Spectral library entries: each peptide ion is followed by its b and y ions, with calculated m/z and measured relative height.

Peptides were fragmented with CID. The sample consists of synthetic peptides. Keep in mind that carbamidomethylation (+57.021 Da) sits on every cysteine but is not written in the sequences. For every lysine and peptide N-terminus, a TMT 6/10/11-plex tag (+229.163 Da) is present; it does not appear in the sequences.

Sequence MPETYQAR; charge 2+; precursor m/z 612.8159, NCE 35
175.119/1 = y1
269.143/1 = y4++
361.211/36 = b1
374.215/1 = y3
384.188/1 = y6++
432.714/2 = y7++
537.278/3 = y4
587.306/17 = b3
638.326/20 = y5
688.354/9 = b4
767.368/2 = y6
851.417/8 = b5
864.421/100 = y7
979.476/11 = b6
1050.513/8 = b7

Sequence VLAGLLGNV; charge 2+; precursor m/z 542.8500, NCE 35
232.129/9 = y2
289.151/19 = y3
329.239/4 = b1
402.235/24 = y4
442.323/9 = b2
513.360/12 = b3
515.319/3 = y5
570.381/8 = b4
572.340/4 = y6
643.377/4 = y7
683.465/100 = b5
756.461/3 = y8
796.549/63 = b6
853.571/29 = b7
967.614/7 = b8

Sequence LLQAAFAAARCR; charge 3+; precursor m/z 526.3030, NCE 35
175.119/8 = y1
246.129/1 = y3++
281.648/3 = y4++
317.166/6 = y5++
335.150/17 = y2
343.254/20 = b1
352.685/10 = y6++
426.219/11 = y7++
456.338/25 = b2
461.737/6 = y8++
491.251/4 = y3
497.256/10 = y9++
561.285/18 = y10++
562.288/11 = y4
584.397/46 = b3
617.827/61 = y11++
621.880/21 = b10++
633.325/11 = y5
655.434/66 = b4
701.895/25 = b11++
704.362/12 = y6
726.471/100 = b5
851.430/5 = y7
873.540/14 = b6
922.468/2 = y8
944.577/6 = b7
1015.614/2 = b8
1086.651/1 = b9

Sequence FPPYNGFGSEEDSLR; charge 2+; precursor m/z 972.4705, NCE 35
375.235/12 = y3
377.239/19 = b1
474.291/2 = b2
490.262/4 = y4
619.305/4 = y5
687.302/3 = y12++
734.407/3 = b4
735.828/4 = y13++
784.355/100 = y14++
835.379/2 = y7
848.450/4 = b5
892.401/5 = y8
905.472/2 = b6
1039.469/3 = y9
1052.540/3 = b7
1096.491/20 = y10
1109.562/2 = b8
1196.594/1 = b9
1210.533/5 = y11
1325.636/4 = b10
1373.597/4 = y12
1454.679/3 = b11
1470.650/6 = y13
1567.702/44 = y14
1569.706/13 = b12
1769.822/2 = b14

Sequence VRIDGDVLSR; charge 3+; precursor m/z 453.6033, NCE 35
243.174/2 = b2++
357.229/100 = b4++
375.235/2 = y3
437.735/1 = y8++
443.253/9 = b6++
474.303/7 = y4
492.787/1 = b7++
549.329/2 = b8++
592.845/3 = b9++
646.352/41 = y6

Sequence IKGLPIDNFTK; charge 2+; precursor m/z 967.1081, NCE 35
343.254/4 = b1
376.276/12 = y1
477.323/13 = y2
598.394/10 = b7++
624.392/9 = y3
655.416/4 = b8++
700.512/22 = b2
728.950/4 = b9++
738.435/100 = y4
757.534/25 = b3
779.474/1 = b10++
795.985/16 = y10++
853.462/17 = y5
870.618/54 = b4
1063.599/65 = y7
1080.755/10 = b6
1176.683/5 = y8
1195.781/93 = b7
1233.704/24 = y9
1309.824/7 = b8
1456.893/6 = b9
1557.940/5 = b10
1590.962/9 = y10

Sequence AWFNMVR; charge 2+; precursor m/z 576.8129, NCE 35
175.119/23 = y1
274.187/5 = y2
301.207/30 = b1
333.673/1 = y5++
405.228/6 = y3
487.287/22 = b2
519.271/15 = y4
634.355/19 = b3
666.339/25 = y5
748.398/74 = b4
852.419/64 = y6
879.438/100 = b5
978.507/69 = b6

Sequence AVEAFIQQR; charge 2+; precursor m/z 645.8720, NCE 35
301.207/39 = b1
303.178/4 = y2
400.276/28 = b2
431.236/8 = y3
529.318/61 = b3
544.320/10 = y4
600.355/49 = b4
691.389/20 = y5
747.424/100 = b5
762.426/77 = y6
860.508/64 = b6
891.468/54 = y7
988.567/35 = b7
990.537/58 = y8
1116.625/20 = b8

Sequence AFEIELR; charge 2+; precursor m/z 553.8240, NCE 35
175.119/7 = y1
288.203/75 = y2
301.207/5 = b1
448.276/6 = b2
530.330/16 = y4
577.318/25 = b3
659.372/2 = y5
690.402/15 = b4
806.441/7 = y6
819.445/100 = b5
932.529/11 = b6

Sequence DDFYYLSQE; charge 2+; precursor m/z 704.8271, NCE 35
276.119/10 = y2
345.197/37 = b1
363.151/24 = y3
460.224/15 = b2
476.235/18 = y4
607.292/14 = b3
639.298/35 = y5
770.356/40 = b4
802.362/7 = y6
933.419/67 = b5
1046.503/100 = b6
1064.457/11 = y8
1133.535/31 = b7
1261.594/3 = b8

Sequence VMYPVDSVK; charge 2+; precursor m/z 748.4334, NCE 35
329.239/29 = b1
376.276/32 = y1
437.266/2 = y6++
460.279/41 = b2
475.344/5 = y2
562.376/100 = y3
584.318/2 = y8++
623.342/72 = b3
677.403/12 = y4
720.395/14 = b4
776.472/4 = y5
819.464/7 = b5
873.524/93 = y6
934.491/81 = b6
1021.523/7 = b7
1036.588/29 = y7
1120.591/11 = b8
1167.628/35 = y8

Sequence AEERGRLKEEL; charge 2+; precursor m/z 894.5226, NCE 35
301.207/3 = b1
430.250/12 = b2
430.768/3 = y5++
559.292/16 = b3
615.380/16 = y8++
679.901/30 = y9++
699.933/17 = b8++
715.394/8 = b4
744.423/5 = y10++
747.445/11 = y4
764.454/66 = b9++
772.415/3 = b5
828.975/100 = b10++
860.529/9 = y5
928.516/4 = b6
1016.630/3 = y6
1041.600/2 = b7
1073.652/12 = y7
1229.753/11 = y8
1358.795/5 = y9